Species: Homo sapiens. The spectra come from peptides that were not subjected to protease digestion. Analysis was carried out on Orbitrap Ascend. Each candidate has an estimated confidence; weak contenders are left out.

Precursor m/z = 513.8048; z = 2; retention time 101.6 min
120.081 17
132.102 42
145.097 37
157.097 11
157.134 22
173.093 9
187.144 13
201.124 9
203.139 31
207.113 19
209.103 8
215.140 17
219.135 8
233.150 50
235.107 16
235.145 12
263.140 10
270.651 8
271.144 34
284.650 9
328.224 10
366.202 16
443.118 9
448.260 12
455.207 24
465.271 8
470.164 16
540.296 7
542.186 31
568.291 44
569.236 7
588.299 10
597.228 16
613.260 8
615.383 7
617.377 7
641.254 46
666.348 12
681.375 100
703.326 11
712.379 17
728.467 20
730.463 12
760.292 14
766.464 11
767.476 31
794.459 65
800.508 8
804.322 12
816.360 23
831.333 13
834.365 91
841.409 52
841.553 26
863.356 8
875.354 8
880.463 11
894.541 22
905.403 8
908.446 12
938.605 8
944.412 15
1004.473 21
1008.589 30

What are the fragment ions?
132.10 is y(1) | 209.10 is b(2) | 215.14 is y(2)-H2O | 233.15 is y(2) | 284.65 is b(5)^2 | 328.22 is y(3)-H2O | 448.26 is b(8)^2 | 455.21 is b(4) | 540.30 is a(5) | 568.29 is b(5) | 617.38 is b(6)-CH4SO | 681.38 is b(6) | 730.46 is b(7)-CH4SO | 766.46 is a(7) | 794.46 is b(7)

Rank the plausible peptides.
HAM[Oxidation]VILLTL - secure

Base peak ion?
The signal at m/z 681.375 is annotated b(6): the first 6 residues (HAMVIL), charge 1+.